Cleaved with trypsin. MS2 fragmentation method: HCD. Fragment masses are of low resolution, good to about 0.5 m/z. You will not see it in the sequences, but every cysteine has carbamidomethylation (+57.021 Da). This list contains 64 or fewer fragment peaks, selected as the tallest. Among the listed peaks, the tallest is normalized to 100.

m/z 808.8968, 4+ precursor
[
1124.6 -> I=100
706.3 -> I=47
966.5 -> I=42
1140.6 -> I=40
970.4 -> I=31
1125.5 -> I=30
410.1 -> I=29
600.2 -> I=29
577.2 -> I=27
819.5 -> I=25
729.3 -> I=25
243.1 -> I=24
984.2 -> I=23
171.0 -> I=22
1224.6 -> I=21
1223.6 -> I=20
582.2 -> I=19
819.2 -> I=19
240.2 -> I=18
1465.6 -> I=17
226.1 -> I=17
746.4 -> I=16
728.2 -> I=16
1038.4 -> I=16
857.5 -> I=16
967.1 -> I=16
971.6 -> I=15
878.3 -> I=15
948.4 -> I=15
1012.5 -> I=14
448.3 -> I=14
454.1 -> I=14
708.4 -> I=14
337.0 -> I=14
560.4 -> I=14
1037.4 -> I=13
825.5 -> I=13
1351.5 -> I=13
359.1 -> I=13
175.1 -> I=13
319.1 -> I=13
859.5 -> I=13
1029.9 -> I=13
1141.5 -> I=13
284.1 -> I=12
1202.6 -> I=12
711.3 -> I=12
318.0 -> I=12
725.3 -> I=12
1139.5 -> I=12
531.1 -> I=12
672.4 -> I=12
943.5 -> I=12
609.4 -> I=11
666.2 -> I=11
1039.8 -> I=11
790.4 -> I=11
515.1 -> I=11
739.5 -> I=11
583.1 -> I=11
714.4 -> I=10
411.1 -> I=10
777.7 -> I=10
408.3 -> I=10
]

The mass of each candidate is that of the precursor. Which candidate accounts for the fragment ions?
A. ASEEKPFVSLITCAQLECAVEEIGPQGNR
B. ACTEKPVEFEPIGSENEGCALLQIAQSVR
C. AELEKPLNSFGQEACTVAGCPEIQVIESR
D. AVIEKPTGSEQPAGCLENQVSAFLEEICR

Candidate D. Totals of matched b and y ions: 1 for A, 5 for B, 4 for C and 18 for D.

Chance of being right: 0.99
Identified fragments:
ion	m/z
b2+	171.0
y1+	175.1
b3+	284.1
y2-NH3+	318.0
y3+	448.3
y4+	577.2
y5+	706.3
b7+	739.5
y6+	819.5
y7-H2O+	948.4
y7+	966.5
b10+	1012.5
y8+	1037.4
y9+	1124.6
y9+ iso1	1125.5
b11+	1140.6
b11+ iso1	1141.5
y10+	1223.6
y11+	1351.5
y12+	1465.6